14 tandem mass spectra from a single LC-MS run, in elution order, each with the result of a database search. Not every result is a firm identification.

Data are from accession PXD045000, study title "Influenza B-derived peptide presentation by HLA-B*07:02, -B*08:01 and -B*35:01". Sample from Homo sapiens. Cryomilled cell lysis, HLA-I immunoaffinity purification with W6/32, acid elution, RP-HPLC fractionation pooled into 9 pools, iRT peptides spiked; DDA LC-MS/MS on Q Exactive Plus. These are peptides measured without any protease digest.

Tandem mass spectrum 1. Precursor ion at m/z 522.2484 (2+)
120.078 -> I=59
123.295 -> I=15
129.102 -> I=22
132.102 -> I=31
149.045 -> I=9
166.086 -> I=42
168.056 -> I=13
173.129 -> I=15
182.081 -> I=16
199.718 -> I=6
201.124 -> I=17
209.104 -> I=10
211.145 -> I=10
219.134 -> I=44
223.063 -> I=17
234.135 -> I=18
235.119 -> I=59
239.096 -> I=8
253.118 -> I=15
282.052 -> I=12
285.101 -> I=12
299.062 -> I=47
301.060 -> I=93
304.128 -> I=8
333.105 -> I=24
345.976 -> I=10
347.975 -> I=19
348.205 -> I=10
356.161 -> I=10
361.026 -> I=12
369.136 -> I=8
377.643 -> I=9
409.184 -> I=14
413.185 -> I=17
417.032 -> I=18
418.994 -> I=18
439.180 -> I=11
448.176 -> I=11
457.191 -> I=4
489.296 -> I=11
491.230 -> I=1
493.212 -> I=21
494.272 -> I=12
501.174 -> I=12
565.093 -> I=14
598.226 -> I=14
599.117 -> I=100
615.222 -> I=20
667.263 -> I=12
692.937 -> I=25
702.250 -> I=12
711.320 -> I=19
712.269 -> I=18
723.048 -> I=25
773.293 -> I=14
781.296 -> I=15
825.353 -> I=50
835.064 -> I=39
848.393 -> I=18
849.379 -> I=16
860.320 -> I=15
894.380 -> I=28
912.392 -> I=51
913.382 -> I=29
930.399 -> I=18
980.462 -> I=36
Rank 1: IPHM(+15.99)SENSL
Confidence: 99%
Close rivals: none found
Error: +6.6 ppm
Share of listed intensity explained: 26%
Bond coverage: 6 of 8
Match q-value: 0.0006
Observed mass: 1042.482 Da
Identified fragments:
132.102  y1
201.124  y2-H2O
211.145  b2
219.134  y2
348.205  b3
356.161  b6 2+
413.185  b7 2+
457.191  y8-NH3 2+
501.174  internal-HM(+15.99)SE
711.320  b6
825.353  b7
848.393  b8-CH4SO
894.380  b8-H2O
912.392  b8
913.382  y8-NH3
930.399  y8

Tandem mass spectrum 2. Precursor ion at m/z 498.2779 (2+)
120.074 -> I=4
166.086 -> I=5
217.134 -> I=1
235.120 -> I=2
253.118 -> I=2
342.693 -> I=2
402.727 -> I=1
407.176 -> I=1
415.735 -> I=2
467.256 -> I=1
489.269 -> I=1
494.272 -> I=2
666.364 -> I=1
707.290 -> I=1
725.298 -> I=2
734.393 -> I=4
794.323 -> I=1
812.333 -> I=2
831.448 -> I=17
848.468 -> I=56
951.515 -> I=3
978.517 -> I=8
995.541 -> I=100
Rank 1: FPTRTARF
Confidence: 90%
Close rivals: none found
Error: +6.4 ppm
Share of listed intensity explained: 86%
Bond coverage: 3 of 7
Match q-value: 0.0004
Observed mass: 994.541 Da
Identified fragments:
166.086  y1
217.134  a2
415.735  b7 2+
489.269  precursor-H2O 2+
494.272  y4
734.393  y6-NH3
831.448  y7-NH3
848.468  y7
995.541  precursor

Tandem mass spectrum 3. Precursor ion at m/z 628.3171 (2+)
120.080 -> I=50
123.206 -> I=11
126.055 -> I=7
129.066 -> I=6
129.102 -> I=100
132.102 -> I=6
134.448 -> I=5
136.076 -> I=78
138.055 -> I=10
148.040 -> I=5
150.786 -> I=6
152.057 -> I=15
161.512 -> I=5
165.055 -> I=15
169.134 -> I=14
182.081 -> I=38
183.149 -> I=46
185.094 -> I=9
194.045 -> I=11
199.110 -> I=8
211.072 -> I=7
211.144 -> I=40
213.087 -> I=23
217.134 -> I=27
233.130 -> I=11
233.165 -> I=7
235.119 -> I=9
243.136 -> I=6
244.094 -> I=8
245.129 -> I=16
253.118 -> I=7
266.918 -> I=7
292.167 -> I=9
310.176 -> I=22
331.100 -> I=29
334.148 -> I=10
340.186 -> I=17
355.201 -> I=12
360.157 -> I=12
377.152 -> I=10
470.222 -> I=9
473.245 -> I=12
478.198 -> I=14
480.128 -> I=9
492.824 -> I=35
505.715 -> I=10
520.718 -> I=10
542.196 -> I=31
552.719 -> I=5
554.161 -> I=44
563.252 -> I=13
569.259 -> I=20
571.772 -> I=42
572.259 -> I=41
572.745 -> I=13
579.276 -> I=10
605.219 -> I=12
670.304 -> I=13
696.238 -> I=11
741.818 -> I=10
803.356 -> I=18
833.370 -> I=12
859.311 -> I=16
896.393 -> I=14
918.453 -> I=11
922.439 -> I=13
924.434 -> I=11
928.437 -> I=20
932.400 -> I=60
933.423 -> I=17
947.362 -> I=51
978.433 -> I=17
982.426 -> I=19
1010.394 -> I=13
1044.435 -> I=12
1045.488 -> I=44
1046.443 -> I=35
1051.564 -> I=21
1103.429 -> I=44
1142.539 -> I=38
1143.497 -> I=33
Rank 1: LPIENDTYKY
Confidence: 99%
Close rivals: none found
Error: +5.1 ppm
Share of listed intensity explained: 32%
Bond coverage: 7 of 9
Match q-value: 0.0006
Observed mass: 1254.620 Da
Identified fragments:
136.076  imm Y
182.081  y1
183.149  a2
211.144  b2
292.167  y2-H2O
310.176  y2
340.186  internal-PIE
473.245  y3
569.259  internal-PIEND
571.772  y9 2+
670.304  internal-PIENDT
803.356  y6
928.437  b8-H2O
932.400  y7
1045.488  y8
1142.539  y9

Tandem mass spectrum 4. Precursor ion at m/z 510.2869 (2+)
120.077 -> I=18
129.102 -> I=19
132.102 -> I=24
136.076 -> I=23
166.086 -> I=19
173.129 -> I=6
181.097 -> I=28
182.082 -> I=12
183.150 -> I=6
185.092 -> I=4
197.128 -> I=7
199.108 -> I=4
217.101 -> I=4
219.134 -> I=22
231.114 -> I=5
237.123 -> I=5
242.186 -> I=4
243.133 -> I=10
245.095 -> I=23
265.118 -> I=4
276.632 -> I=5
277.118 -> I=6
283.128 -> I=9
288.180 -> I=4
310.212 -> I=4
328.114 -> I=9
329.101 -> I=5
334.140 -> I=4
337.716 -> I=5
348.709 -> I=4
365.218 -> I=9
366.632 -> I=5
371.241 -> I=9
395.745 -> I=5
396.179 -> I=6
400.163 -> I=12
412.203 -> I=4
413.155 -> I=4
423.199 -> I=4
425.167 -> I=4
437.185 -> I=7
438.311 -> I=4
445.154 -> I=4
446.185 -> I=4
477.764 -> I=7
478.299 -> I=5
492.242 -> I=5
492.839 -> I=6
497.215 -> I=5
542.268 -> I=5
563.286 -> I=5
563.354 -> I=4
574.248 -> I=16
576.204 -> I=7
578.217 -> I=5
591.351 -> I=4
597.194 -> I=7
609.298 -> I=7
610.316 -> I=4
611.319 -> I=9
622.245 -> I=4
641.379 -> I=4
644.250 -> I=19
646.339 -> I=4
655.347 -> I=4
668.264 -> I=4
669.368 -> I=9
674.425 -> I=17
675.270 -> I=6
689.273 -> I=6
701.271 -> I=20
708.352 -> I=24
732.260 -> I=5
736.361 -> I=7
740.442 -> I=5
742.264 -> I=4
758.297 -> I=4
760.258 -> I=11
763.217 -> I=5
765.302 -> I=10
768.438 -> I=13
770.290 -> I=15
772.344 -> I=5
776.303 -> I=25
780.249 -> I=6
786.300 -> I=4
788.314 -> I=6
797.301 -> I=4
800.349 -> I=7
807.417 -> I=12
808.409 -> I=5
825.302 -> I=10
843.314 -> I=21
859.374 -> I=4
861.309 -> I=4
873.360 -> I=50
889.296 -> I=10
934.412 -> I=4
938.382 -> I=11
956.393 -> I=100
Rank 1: M(+15.99)PTPVIKAF
Confidence: 90%
Close rivals: none found
Error: +7.0 ppm
Share of listed intensity explained: 13%
Bond coverage: 6 of 8
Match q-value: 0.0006
Observed mass: 1018.559 Da
Identified fragments:
166.086  y1
181.097  b2-CH4SO
217.101  a2
237.123  y2
245.095  b2
337.716  y6 2+
365.218  y3
478.299  y4
542.268  b5
591.351  b6-CH4SO
655.347  b6
674.425  y6

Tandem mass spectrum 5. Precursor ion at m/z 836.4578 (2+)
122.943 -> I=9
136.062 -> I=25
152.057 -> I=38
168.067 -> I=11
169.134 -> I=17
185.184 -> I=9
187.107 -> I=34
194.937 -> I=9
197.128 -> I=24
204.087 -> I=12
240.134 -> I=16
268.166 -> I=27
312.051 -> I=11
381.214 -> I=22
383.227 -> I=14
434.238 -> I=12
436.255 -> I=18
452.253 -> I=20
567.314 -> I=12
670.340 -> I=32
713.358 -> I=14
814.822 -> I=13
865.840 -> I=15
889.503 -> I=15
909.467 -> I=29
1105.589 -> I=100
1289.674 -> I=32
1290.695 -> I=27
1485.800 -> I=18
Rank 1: SEEKPVPAAPVPSPVAP
Confidence: 90%
Close rivals: none found
Error: +7.8 ppm
Share of listed intensity explained: 66%
Bond coverage: 5 of 16
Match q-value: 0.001
Observed mass: 1670.901 Da
Identified fragments:
169.134  internal-PV-CO
187.107  y2
197.128  internal-PV
240.134  internal-PAA
268.166  y3-H2O
381.214  internal-PVPS
383.227  y4
436.255  internal-PVPAA
452.253  y5-H2O
567.314  y6
670.340  b6
909.467  b9
1105.589  b11
1289.674  b13
1485.800  b15

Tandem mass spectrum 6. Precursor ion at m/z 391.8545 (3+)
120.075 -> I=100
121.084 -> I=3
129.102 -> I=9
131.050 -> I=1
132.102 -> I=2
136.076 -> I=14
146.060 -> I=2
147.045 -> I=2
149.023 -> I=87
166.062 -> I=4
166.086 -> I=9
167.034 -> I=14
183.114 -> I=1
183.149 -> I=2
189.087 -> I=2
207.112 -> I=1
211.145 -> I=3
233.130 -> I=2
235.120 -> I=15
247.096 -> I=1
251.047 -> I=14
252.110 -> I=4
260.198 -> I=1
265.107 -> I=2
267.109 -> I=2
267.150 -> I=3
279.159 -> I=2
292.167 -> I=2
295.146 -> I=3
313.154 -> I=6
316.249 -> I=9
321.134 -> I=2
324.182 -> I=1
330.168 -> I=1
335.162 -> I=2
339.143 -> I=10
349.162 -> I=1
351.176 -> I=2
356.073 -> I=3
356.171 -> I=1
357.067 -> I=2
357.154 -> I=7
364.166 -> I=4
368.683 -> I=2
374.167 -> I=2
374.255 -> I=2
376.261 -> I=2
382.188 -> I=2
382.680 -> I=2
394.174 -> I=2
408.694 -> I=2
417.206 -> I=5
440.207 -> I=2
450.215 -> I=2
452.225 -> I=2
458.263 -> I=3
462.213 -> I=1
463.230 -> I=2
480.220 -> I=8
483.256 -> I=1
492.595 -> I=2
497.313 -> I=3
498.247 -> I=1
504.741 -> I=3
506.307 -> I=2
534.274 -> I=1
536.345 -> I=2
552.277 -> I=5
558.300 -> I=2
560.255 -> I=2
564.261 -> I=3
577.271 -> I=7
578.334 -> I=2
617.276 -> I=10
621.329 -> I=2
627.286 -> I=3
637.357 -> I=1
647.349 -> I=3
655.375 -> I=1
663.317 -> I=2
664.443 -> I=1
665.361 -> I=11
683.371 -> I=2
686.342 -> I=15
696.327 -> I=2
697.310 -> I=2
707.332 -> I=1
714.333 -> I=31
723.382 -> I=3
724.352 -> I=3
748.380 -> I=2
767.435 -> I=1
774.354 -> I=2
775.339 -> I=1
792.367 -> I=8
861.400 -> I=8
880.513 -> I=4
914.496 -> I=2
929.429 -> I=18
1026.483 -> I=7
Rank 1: FPHEVNHFF
Confidence: 90%
Close rivals: none found
Error: +1.1 ppm
Share of listed intensity explained: 13%
Bond coverage: 8 of 8
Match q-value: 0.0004
Observed mass: 1172.542 Da
Identified fragments:
166.086  y1
295.146  y2-H2O
313.154  y2
382.188  b3
450.215  y3
504.741  b8 2+
564.261  y4
663.317  y5
724.352  b6
774.354  y6-H2O
775.339  y6-NH3
792.367  y6
861.400  b7
929.429  y7
1026.483  y8

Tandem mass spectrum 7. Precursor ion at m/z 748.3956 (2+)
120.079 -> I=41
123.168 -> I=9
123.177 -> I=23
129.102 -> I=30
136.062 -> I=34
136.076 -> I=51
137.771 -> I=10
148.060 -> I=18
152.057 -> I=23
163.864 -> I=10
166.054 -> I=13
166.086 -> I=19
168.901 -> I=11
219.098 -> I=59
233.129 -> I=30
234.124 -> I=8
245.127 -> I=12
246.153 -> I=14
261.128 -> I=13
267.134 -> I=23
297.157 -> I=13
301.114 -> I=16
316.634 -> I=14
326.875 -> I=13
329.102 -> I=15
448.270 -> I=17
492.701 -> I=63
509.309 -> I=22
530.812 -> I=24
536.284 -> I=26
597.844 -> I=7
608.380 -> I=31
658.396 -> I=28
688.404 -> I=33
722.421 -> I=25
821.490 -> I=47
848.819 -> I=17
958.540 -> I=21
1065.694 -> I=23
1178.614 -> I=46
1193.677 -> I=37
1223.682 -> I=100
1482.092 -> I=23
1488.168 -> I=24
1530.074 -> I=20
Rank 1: VPAQLVGGVGQDGVAE
Confidence: 90%
Close rivals: none found
Error: +5.9 ppm
Share of listed intensity explained: 24%
Bond coverage: 7 of 15
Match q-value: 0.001
Observed mass: 1494.777 Da
Identified fragments:
148.060  y1
219.098  y2
297.157  internal-PAQ
301.114  internal-GQD
509.309  b5
608.380  b6
722.421  b8
821.490  b9
1178.614  b13

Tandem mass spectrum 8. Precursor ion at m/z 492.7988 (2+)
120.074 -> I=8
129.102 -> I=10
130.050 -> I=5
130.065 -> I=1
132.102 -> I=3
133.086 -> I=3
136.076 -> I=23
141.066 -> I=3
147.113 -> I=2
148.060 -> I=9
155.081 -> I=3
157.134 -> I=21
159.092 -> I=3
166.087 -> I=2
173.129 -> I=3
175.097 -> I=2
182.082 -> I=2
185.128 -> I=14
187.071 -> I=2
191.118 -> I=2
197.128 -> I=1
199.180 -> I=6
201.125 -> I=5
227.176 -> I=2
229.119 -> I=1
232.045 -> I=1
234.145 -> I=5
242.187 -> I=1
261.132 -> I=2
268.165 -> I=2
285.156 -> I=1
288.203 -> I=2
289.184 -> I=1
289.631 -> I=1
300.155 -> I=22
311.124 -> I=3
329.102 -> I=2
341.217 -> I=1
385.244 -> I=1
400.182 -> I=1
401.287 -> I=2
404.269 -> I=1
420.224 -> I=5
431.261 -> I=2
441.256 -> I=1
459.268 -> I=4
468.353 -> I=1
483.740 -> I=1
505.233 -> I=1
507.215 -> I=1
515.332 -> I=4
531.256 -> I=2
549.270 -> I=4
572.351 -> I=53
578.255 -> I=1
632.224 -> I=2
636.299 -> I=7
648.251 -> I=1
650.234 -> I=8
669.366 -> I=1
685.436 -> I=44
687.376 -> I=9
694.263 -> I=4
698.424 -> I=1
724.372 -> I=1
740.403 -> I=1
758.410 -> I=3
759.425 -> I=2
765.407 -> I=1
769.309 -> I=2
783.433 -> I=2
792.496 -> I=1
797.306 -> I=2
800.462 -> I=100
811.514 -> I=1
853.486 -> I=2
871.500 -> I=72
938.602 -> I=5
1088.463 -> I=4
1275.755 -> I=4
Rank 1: IADLGNIRI
Confidence: 99%
Close rivals: none found
Error: +6.8 ppm
Share of listed intensity explained: 65%
Bond coverage: 8 of 8
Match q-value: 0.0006
Observed mass: 983.583 Da
Identified fragments:
132.102  y1
157.134  a2
185.128  b2
187.071  internal-AD
201.125  internal-DL-CO
229.119  internal-DL
285.156  internal-LGN
288.203  y2
300.155  b3
400.182  internal-DLGN
401.287  y3
441.256  internal-GNIR
515.332  y4
572.351  y5
685.436  y6
783.433  y7-NH3
800.462  y7
853.486  b8
871.500  y8

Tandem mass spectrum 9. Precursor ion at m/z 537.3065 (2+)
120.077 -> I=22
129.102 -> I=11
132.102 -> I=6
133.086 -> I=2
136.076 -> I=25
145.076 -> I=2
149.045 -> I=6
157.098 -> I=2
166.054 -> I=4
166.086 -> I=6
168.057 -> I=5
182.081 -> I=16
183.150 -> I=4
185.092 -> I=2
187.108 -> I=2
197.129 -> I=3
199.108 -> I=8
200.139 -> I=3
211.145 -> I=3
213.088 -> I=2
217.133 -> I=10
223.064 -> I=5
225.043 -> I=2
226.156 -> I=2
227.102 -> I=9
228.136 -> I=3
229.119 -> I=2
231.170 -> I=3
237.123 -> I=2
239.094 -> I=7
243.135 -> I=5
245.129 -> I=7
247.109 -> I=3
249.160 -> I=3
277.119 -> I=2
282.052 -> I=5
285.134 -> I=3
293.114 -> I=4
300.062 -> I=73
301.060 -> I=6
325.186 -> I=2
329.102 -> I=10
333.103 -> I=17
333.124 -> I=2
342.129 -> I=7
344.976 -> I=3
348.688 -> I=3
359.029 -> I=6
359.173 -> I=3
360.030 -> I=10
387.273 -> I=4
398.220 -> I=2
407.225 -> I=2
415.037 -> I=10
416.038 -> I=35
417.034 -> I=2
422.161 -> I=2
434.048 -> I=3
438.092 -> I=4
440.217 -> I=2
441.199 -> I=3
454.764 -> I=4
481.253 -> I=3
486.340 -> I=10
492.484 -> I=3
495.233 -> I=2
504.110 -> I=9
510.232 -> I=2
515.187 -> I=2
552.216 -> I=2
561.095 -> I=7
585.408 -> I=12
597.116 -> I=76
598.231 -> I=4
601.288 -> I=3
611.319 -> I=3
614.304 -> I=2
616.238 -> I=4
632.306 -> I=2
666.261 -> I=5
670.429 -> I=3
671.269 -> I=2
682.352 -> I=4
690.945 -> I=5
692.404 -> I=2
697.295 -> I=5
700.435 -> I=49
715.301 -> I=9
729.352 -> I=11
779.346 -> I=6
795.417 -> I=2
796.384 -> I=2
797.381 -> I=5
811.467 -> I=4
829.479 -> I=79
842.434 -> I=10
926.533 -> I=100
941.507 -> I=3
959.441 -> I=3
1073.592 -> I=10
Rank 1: FPEDVVRVI
Confidence: 99%
Close rivals: none found
Error: +6.3 ppm
Share of listed intensity explained: 35%
Bond coverage: 8 of 8
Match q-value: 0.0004
Observed mass: 1072.598 Da
Identified fragments:
132.102  y1
217.133  a2
231.170  y2
245.129  b2
342.129  internal-PED
387.273  y3
441.199  internal-PEDV
454.764  y8-H2O 2+
486.340  y4
585.408  y5
700.435  y6
811.467  y7-H2O
829.479  y7
926.533  y8
1073.592  precursor

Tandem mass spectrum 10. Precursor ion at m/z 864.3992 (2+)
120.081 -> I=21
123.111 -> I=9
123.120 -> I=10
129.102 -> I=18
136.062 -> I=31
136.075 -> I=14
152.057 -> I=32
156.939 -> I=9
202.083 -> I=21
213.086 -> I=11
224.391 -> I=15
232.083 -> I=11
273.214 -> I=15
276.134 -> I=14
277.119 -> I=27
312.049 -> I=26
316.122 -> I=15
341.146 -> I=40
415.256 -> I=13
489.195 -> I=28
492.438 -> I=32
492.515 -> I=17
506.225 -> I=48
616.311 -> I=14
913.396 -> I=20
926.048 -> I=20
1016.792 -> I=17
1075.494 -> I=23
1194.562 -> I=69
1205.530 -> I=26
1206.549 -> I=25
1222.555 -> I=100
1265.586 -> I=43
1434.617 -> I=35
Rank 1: SNNFDLNRNFPDQF
Confidence: 90%
Close rivals: none found
Error: +8.0 ppm
Share of listed intensity explained: 60%
Bond coverage: 6 of 13
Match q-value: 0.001
Observed mass: 1726.784 Da
Identified fragments:
120.081  imm F
202.083  b2
213.086  internal-PD
276.134  y2-H2O
277.119  y2-NH3
316.122  b3
341.146  internal-PDQ
489.195  y4-NH3
506.225  y4
1075.494  b9
1194.562  a10
1205.530  b10-NH3
1222.555  b10
1265.586  y10
1434.617  b12

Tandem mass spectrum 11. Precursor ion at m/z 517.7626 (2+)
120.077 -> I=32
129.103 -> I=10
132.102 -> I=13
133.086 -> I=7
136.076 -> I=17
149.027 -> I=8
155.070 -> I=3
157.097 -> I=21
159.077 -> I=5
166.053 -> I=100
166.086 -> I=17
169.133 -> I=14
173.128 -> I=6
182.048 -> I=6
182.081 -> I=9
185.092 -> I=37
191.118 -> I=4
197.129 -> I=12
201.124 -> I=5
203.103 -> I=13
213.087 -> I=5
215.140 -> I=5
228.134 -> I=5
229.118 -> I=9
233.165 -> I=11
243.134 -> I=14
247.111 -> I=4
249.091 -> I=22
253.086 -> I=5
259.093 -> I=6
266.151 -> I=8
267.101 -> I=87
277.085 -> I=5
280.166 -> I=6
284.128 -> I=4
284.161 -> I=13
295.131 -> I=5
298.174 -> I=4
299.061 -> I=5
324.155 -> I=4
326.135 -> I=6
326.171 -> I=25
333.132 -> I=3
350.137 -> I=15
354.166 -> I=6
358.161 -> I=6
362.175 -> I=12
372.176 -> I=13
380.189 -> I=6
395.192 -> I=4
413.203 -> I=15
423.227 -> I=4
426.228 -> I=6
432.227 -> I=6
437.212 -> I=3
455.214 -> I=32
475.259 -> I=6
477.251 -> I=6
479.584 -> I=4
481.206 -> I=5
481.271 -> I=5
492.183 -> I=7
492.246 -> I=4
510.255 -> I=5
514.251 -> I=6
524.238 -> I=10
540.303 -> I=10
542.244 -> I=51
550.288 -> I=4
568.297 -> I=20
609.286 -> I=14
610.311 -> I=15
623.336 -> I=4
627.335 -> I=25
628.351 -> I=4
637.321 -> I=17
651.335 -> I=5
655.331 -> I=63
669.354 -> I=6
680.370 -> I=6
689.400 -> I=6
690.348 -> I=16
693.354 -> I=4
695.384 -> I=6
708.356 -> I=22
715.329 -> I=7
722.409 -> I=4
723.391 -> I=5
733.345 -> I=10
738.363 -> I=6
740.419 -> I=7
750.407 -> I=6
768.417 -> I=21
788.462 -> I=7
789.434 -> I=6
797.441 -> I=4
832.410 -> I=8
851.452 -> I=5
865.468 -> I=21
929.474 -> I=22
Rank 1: SPVEELLTM(+15.99)
Confidence: 99%
Close rivals: none found
Error: +10.1 ppm
Share of listed intensity explained: 62%
Bond coverage: 7 of 8
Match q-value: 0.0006
Observed mass: 1033.511 Da
Identified fragments:
157.097  a2
166.053  y1
169.133  internal-PV-CO
185.092  b2
197.129  internal-PV
201.124  internal-VE-CO
203.103  y2-CH4SO
215.140  internal-LT
229.118  internal-VE
243.134  internal-EL
249.091  y2-H2O
259.093  internal-EE
266.151  b3-H2O
267.101  y2
284.161  b3
326.171  internal-PVE
354.166  internal-EEL-H2O
358.161  internal-VEE
362.175  y3-H2O
372.176  internal-EEL
380.189  y3
395.192  b4-H2O
413.203  b4
455.214  internal-PVEE
475.259  y4-H2O
514.251  a5
524.238  b5-H2O
542.244  b5
568.297  internal-PVEEL
627.335  a6
637.321  b6-H2O
655.331  b6
733.345  y6-H2O
740.419  a7
750.407  b7-H2O
768.417  b7
832.410  y7-H2O
851.452  b8-H2O
929.474  y8-H2O

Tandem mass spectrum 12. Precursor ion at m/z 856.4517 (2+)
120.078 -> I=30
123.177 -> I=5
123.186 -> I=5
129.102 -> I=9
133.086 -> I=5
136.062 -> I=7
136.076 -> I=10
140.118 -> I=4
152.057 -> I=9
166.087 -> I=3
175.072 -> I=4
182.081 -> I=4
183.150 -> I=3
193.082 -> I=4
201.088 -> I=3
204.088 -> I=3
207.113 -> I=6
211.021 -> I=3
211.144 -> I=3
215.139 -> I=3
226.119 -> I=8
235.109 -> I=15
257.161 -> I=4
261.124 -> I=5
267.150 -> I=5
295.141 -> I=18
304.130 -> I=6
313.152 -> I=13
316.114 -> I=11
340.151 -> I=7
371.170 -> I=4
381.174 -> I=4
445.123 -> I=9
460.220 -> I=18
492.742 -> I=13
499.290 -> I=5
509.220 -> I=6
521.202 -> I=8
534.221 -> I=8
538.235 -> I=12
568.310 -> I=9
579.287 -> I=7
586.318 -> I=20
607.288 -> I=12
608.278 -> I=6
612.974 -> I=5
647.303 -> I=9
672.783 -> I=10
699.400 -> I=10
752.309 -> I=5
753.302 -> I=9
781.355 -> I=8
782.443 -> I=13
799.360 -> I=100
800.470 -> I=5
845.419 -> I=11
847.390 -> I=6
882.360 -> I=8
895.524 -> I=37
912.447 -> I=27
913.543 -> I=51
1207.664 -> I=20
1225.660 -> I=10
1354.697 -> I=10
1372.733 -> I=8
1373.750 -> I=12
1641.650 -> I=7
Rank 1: AGKETVTILPGASFFSS
Confidence: 90%
Close rivals: none found
Error: +3.5 ppm
Share of listed intensity explained: 59%
Bond coverage: 7 of 16
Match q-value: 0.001
Observed mass: 1710.889 Da
Identified fragments:
120.078  imm F
175.072  y2-H2O
183.150  internal-LP-CO
193.082  y2
207.113  internal-SF-CO
211.144  internal-LP
215.139  internal-TI
226.119  internal-PGA
235.109  internal-SF
257.161  b3
313.152  internal-PGAS
340.151  y3
460.220  internal-PGASF
568.310  b6-H2O
586.318  b6
607.288  internal-PGASFF
781.355  y8-H2O
782.443  b8-H2O
799.360  y8
895.524  b9-H2O
912.447  y9
913.543  b9
1207.664  b13-H2O
1225.660  b13
1372.733  b14

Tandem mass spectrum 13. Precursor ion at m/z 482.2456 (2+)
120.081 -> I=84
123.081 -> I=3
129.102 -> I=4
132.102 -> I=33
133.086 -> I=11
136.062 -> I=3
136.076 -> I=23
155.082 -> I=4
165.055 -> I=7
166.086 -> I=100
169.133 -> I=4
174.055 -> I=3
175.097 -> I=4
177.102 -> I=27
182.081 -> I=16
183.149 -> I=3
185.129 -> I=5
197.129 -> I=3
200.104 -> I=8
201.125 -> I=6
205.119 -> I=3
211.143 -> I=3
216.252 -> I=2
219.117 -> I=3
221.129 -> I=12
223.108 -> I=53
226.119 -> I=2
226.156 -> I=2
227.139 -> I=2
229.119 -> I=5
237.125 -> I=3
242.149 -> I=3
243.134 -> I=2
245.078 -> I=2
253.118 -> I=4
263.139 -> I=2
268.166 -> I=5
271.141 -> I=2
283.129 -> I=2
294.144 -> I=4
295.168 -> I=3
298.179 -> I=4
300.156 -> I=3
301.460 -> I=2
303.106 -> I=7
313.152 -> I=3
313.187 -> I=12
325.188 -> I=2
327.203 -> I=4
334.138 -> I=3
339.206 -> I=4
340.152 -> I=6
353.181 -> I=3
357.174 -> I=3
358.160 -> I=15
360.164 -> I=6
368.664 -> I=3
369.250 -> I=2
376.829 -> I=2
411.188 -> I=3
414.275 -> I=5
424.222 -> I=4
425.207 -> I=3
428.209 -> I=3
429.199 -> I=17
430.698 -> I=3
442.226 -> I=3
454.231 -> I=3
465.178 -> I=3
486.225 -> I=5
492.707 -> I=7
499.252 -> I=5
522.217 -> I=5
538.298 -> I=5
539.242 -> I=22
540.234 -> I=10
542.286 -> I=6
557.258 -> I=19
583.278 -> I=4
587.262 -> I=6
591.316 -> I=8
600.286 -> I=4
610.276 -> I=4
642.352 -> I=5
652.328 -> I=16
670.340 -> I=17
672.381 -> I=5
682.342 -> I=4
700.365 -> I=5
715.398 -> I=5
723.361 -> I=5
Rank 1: QALEDLAGF
Confidence: 50%
Close rivals: QAIEDLAGF 50%
These differ only by I and L, which have the same mass.
Observed mass: 962.477 Da
Identified fragments (top candidate):
120.081  imm F
166.086  y1
185.129  internal-AL
200.104  b2
201.125  internal-DL-CO
223.108  y2
229.119  internal-DL
242.149  internal-LAG
243.134  internal-LE
245.078  internal-ED
294.144  y3
300.156  internal-DLA
313.187  b3
340.152  internal-LED-H2O
357.174  internal-DLAG
358.160  internal-LED
424.222  b4-H2O
425.207  b4-NH3
429.199  internal-ALED
442.226  b4
539.242  b5-H2O
540.234  b5-NH3
557.258  b5
652.328  b6-H2O
670.340  b6
723.361  b7-H2O

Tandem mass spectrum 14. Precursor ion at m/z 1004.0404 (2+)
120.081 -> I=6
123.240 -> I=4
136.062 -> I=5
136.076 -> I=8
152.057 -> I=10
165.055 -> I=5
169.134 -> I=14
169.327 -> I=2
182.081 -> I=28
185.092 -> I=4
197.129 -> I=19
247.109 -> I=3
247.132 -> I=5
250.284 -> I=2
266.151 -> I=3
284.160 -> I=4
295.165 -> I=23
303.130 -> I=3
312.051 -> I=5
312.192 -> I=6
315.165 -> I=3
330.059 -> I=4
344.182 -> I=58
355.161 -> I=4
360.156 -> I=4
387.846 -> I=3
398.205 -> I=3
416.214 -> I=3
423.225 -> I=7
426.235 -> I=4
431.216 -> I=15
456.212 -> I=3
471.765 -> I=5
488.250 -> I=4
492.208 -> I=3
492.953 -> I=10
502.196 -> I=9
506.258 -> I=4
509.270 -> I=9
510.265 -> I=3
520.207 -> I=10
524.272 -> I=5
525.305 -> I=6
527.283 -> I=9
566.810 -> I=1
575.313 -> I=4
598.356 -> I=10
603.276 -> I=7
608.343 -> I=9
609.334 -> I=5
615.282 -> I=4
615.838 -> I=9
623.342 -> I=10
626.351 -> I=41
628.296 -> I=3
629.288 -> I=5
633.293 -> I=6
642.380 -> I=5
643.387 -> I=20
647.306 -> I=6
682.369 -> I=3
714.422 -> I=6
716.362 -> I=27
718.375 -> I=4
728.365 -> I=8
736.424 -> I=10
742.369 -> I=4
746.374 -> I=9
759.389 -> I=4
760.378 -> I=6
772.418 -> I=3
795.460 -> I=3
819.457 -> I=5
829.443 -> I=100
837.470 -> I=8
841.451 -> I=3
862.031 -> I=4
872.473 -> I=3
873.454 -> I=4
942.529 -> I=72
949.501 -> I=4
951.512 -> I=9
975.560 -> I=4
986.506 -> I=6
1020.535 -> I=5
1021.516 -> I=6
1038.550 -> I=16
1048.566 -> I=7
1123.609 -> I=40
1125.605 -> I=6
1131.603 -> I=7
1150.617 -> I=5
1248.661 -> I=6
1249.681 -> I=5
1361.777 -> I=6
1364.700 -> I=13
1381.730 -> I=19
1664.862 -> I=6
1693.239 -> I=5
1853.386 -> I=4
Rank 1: TPITNVPPEVTVLTNSPVE
Confidence: 99%
Close rivals: none found
Error: +4.5 ppm
Share of listed intensity explained: 29%
Bond coverage: 10 of 18
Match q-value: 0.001
Observed mass: 2006.066 Da
Identified fragments:
247.132  y2
266.151  internal-SPV-H2O
284.160  internal-SPV
303.130  internal-TNS
312.192  b3
315.165  internal-TNV
344.182  y3
398.205  internal-NSPV
416.214  internal-LTNS
423.225  internal-VPPE
426.235  internal-PITN
431.216  y4
509.270  b5-H2O
524.272  internal-PPEVT
525.305  internal-PITNV
527.283  b5
598.356  a6
608.343  b6-H2O
623.342  internal-PPEVTV
626.351  b6
628.296  y6-H2O
742.369  y7-NH3
759.389  y7
949.501  b9
1048.566  b10
1131.603  b11-H2O
1361.777  b13
1364.700  y13-NH3
1381.730  y13